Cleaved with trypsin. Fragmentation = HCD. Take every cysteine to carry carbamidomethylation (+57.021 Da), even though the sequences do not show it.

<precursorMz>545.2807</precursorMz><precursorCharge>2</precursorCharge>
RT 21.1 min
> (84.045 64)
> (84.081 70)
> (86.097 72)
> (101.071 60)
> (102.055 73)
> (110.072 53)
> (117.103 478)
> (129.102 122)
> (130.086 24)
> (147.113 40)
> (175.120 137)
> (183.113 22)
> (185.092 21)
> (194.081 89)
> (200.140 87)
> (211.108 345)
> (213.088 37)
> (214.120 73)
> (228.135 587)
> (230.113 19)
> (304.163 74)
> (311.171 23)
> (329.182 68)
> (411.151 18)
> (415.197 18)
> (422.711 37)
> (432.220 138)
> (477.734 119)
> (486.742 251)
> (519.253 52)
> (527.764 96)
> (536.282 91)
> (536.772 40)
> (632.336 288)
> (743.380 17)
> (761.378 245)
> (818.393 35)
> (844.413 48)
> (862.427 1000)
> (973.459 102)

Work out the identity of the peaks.
m/z 84.045: E-H2O immonium
m/z 86.097: L/I immonium
m/z 101.071: Q immonium
m/z 102.055: E immonium
m/z 175.120: y1
m/z 200.140: a2
m/z 211.108: b2-NH3
m/z 228.135: b2
m/z 230.113: internal QT
m/z 304.163: y2
m/z 311.171: b3-H2O
m/z 329.182: b3
m/z 415.197: y3-NH3
m/z 422.711: y7-H2O^2
m/z 432.220: y3
m/z 486.742: y8-H2O^2
m/z 536.772: parent-NH3^2
m/z 632.336: y5
m/z 761.378: y6
m/z 844.413: y7-H2O
m/z 862.427: y7
m/z 973.459: y8-NH3

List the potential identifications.
VQTESLQER
P(correct): 0.99

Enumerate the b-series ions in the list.
b2 and b3.

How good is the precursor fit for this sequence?
The theoretical value, m/z 545.2804, yields a relative error of +0.6 ppm.

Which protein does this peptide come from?
DNA mismatch repair protein Msh3 (MSH3, P20585), residues 151 to 159.

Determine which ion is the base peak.
The ion y7 gives the peak at m/z 862.427; it corresponds to the last 7 residues (TESLQER), charge 1+.